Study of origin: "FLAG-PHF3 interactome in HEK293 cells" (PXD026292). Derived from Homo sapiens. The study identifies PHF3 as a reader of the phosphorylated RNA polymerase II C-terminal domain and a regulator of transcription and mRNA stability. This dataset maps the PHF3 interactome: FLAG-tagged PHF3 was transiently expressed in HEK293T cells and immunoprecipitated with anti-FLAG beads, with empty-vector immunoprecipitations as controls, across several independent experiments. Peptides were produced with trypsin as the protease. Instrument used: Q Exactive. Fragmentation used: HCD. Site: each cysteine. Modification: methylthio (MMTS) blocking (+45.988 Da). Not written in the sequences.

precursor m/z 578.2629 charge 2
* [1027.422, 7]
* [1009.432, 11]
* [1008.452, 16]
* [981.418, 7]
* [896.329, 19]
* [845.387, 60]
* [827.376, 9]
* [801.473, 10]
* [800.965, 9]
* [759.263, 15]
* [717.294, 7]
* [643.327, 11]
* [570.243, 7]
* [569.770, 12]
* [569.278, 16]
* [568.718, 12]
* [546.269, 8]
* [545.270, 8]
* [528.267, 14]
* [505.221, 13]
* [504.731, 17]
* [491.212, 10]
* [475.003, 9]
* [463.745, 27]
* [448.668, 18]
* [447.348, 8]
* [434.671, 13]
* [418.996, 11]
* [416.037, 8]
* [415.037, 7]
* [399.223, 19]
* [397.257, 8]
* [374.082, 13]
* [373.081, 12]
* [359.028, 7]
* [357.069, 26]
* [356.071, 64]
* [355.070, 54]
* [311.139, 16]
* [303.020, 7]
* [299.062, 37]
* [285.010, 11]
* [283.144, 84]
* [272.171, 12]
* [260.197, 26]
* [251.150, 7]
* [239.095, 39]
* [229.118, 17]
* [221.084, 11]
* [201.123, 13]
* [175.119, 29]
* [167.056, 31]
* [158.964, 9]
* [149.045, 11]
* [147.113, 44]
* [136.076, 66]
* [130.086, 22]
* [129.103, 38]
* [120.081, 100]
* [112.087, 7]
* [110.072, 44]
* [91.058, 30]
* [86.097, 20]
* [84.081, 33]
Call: FYSDSHHLK and a sodium ion in place of a proton (+21.982 Da), position not fixed by the fragments
Conf.: 90%
Source protein: PHD finger protein 3 (PHF3, Q92576)
Protein's organism: Homo sapiens
Fragment assignments:
84.08 imm. K-NH3
86.10 imm. L/I
110.07 imm. H
120.08 imm. F
129.10 y1-H2O
130.09 y1-NH3
136.08 imm. Y
147.11 y1
251.15 internal HL
260.20 y2
283.14 a2
311.14 b2
397.26 y3
448.67 b7++
504.73 y8++
759.26 b6
827.38 y7-H2O
845.39 y7
896.33 b7
1008.45 y8